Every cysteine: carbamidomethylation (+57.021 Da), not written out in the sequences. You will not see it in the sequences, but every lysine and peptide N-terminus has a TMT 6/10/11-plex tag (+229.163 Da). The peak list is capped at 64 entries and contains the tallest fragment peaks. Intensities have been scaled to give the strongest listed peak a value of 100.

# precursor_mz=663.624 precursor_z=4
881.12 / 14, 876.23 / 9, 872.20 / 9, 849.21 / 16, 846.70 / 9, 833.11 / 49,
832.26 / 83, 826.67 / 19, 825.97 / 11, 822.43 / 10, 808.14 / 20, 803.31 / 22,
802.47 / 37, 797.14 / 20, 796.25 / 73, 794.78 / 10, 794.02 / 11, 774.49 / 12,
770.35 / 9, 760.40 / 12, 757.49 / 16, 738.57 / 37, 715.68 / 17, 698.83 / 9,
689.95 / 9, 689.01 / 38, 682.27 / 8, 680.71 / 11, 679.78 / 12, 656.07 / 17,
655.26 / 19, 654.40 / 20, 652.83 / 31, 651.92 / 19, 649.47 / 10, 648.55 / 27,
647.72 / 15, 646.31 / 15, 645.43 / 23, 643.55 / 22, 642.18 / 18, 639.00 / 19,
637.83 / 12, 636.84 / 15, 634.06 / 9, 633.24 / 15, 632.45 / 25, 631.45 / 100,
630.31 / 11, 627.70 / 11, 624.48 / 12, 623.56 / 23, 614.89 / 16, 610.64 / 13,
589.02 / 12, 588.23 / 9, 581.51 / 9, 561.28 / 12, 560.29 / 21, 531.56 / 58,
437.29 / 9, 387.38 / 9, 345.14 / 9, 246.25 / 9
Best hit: KVSQSTSSLVDTSVSATSRPR (confidence 99%)
Calculated monoisotopic mass: 2650.4656 Da
Matched intensity: 26%
Backbone bonds with an ion: 5 of 20
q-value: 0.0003
Protein: Patatin-like phospholipase domain-containing protein 6 (PNPLA6, Q8IY17)
Organism: Homo sapiens
Precursor neutral mass: 2650.467 Da
Stretches of unproven order: K1-Q4, T6-D11, S13-V14, S15-R21
What each peak is:
| m/z | ion |
|---|---|
| 832.26 | y16++ |
| 796.25 | b11++ |
| 531.56 | y10++ |
| 689.01 | b9++ or y20+++ |
| 738.57 | y14++ or b10++ |
| 774.49 | y7 |
| 589.02 | y11++ or b7++ |
| 846.70 | b12++ |
| 876.23 | y17++ |

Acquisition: The sample was prepared from Homo sapiens. Protein cleavage by trypsin. The mass spectrometer used was Orbitrap Fusion, with CID as the fragmentation method. Fragment m/z values are accurate only to about 0.5.